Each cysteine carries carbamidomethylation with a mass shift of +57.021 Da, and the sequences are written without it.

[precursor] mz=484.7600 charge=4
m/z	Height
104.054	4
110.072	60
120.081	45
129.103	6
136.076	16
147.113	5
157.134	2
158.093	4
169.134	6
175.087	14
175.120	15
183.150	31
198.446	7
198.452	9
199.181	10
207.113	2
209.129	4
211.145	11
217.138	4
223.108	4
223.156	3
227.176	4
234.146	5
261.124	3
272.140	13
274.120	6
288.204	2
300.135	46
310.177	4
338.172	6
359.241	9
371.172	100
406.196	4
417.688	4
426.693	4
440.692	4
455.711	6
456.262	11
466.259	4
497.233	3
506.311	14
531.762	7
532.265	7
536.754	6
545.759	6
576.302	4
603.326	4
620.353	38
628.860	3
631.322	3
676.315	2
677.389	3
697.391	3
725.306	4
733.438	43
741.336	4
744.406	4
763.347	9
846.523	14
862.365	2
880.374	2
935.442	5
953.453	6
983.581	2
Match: PIMSNHTATHILNFALR
Confidence: 0.90
Monoisotopic mass: 1935.0149 Da; Explained intensity: 49%; Protein: Alanine--tRNA ligase, cytoplasmic (AARS1, P49588); Position in protein: 600-616
Marked peaks: 104.054 = immonium M, 110.072 = immonium H, 120.081 = immonium F, 158.093 = y1-NH3, 175.120 = y1, 183.150 = a2, 199.181 = int. IL-CO, 211.145 = b2, 227.176 = int. IL, 288.204 = y2, 359.241 = y3, 506.311 = y4, 536.754 = b10-H2O²⁺, 545.759 = b10²⁺, 603.326 = y5-NH3, 620.353 = y5, 628.860 = y11²⁺, 697.391 = y12²⁺, 733.438 = y6, 846.523 = y7, 935.442 = b9-H2O, 953.453 = b9, 983.581 = y8

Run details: Sample from Homo sapiens. Conditions of this sample: strain: HEK293; material: cells; fraction: 14. Cleavage enzyme: trypsin. Fragmentation technique: HCD.